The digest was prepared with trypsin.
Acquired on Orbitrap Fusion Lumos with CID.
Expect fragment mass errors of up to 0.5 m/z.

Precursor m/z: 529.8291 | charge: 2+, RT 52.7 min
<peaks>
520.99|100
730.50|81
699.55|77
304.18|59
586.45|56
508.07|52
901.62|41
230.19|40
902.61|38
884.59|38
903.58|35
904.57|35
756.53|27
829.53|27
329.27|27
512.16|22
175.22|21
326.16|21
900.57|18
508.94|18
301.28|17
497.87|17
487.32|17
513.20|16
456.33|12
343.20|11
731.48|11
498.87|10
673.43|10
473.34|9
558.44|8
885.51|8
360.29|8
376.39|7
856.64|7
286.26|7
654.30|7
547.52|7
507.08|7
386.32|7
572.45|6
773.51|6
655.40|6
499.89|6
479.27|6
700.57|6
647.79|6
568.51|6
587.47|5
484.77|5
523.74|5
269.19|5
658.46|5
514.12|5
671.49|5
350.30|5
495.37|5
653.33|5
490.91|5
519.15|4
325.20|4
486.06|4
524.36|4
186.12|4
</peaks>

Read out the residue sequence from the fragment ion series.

Precursor: m/z 529.8291; charge: 2+; neutral mass: 1057.644 Da.

Series: y; read from: C-terminus; start: water plus a proton (19.018):
y1 175.22: +156.20 = R
y3 360.29: +185.07 = perhaps A + N, or G + Q (order unknown)
y4 473.34: +113.05 = L/I
y5 572.45: +99.11 = V
y6 673.43: +100.98 = T
y7 730.50: +57.07 = G
From the last y ion to the whole peptide (MH+): 328.15 = V with the terminal +229.16

Series: b; read from: N-terminus; start: a proton (1.007):
b1 329.27: +328.26 = V with the terminal +229.16
b2 386.32: +57.05 = G
b3 487.32: +101.00 = T
b4 586.45: +99.13 = V
b5 699.55: +113.10 = L/I
b6 756.53: +56.98 = G
b7 884.59: +128.06 = Q
Delta mass, final b ion to full peptide (MH+ minus water): 156.05 = R

Assigned peptide [+229.1629]-VGTVLGQR, theoretical mass 1057.645 Da. The steps do not tell L from I, so the letters chosen there are not shown by the ladders.

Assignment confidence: 0.99
Marked peaks: y_1 = 175.22; y_2-17 = 286.26; a_1 = 301.28; b_1 = 329.27; y_3-17 = 343.20; y_3 = 360.29; b_2 = 386.32; y_4-17 = 456.33; y_4 = 473.34; b_3 = 487.32; prec-18(2+) = 520.99; a_4 = 558.44; b_4-18 = 568.51; y_5 = 572.45; b_4 = 586.45; b_4 M+1 = 587.47; a_5 = 671.49; y_6 = 673.43; b_5 = 699.55; b_5 M+1 = 700.57; y_7 = 730.50; y_7 M+1 = 731.48; b_6 = 756.53; a_7 = 856.64; b_7 = 884.59; b_7 M+1 = 885.51